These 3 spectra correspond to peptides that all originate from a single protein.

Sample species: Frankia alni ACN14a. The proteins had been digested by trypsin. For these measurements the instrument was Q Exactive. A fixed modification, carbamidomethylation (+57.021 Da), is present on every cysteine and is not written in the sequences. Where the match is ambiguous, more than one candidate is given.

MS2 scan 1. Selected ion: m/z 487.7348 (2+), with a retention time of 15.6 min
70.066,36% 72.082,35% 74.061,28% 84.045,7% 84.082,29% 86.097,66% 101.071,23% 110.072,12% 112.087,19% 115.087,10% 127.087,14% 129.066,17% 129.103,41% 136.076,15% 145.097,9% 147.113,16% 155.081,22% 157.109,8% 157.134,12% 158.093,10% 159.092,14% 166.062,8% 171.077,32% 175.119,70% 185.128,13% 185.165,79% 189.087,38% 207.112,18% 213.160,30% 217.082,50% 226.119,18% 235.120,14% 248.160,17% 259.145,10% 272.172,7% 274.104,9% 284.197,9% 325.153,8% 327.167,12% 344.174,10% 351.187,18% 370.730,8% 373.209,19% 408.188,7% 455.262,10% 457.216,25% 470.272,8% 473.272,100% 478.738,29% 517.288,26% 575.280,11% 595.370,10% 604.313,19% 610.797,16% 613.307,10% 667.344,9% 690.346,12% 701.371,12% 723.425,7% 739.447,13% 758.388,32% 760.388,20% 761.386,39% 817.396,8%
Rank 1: TDGPMPQTK
Est. probability: 99%
Ion assignments:
- 473.272: y4+
- 217.082: b2+
- 129.103: y1-H2O+
- 189.087: a2+
- 70.066: Imm-P
- 758.388: y7+
- 84.082: Imm-K-NH3
- 74.061: a1+
- 101.071: Imm-Q
- 604.313: y5+
- 351.187: y6++
- 248.160: y2+
- 147.113: y1+
- 327.167: int(PQT)
- 701.371: y6+
- 455.262: y4-H2O+
- 274.104: b3+
- 84.045: Imm-Q-NH3

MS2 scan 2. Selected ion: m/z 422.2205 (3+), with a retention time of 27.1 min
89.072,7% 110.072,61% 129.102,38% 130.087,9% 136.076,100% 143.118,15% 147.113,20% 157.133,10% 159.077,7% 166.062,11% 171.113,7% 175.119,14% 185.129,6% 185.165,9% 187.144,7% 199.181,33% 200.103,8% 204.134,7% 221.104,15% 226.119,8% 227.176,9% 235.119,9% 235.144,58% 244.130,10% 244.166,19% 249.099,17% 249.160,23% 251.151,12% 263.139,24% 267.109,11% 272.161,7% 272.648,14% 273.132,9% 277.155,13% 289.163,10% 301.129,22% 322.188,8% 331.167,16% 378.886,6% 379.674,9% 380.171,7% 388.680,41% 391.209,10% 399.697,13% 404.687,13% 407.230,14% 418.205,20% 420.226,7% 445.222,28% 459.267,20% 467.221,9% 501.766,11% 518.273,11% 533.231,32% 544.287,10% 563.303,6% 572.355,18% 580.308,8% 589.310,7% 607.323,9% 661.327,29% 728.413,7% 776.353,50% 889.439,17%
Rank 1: VYILN(+0.98)KDEGGR
Est. probability: 99%
Ion assignments:
- 136.076: Imm-Y
- 235.144: a2+
- 776.353: y7+
- 388.680: y7++
- 199.181: int(IL-CO)
- 533.231: y5+
- 661.327: y6+
- 445.222: y8++
- 263.139: b2+
- 249.160: int(YI-CO)
- 418.205: y4+
- 889.439: y8+
- 331.167: y6++
- 175.119: y1+
- 277.155: int(YI)
- 501.766: y9++
- 289.163: y3+
- 244.130: int(N(+0.98)K)
- 379.674: y7-H2O++
- 227.176: int(IL)
- 380.171: y7-NH3++

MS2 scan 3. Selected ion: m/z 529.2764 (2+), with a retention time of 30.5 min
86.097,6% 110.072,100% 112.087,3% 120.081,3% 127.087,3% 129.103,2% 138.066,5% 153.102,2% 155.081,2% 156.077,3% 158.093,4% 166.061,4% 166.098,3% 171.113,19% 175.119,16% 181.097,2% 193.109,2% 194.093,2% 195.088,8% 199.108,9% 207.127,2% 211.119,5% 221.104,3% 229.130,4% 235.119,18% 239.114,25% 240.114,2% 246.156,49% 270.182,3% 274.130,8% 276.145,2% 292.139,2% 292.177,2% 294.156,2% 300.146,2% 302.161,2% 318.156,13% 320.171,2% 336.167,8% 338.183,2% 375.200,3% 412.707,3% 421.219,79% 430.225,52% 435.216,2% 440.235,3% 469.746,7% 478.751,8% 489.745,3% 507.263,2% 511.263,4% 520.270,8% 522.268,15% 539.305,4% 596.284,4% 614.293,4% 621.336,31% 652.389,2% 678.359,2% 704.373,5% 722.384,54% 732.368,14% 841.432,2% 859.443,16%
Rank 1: TPHTVFEAR
Est. probability: 99%
Ion assignments:
- 110.072: Imm-H
- 421.219: y7-H2O++
- 722.384: y6+
- 430.225: y7++
- 246.156: y2+
- 621.336: y5+
- 239.114: int(HT)
- 171.113: a2+
- 235.119: int(PH)
- 859.443: y7+
- 175.119: y1+
- 522.268: y4+
- 318.156: b3-H2O+
- 199.108: b2+
- 520.270: precursor-H2O++
- 478.751: y8++
- 336.167: b3+
- 469.746: y8-H2O++
- 704.373: y6-H2O+
- 211.119: int(HT-CO)
- 158.093: y1-NH3+
- 229.130: y2-NH3+
- 221.104: int(HT-H2O)
- 375.200: y3+
- 120.081: Imm-F
- 112.087: Imm-R-NH3
- 338.183: int(HTV)
- 181.097: b2-H2O+
- 841.432: y7-H2O+
- 320.171: int(HTV-H2O)

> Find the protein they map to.
Elongation factor Tu (tuf, Q0RRS3).

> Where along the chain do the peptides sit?
TDGPMPQTK (111-119), TPHTVFEAR (303-311), VYILNKDEGGR (312-322).

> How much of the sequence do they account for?
Sequence coverage is 7% (29 of 397 residues).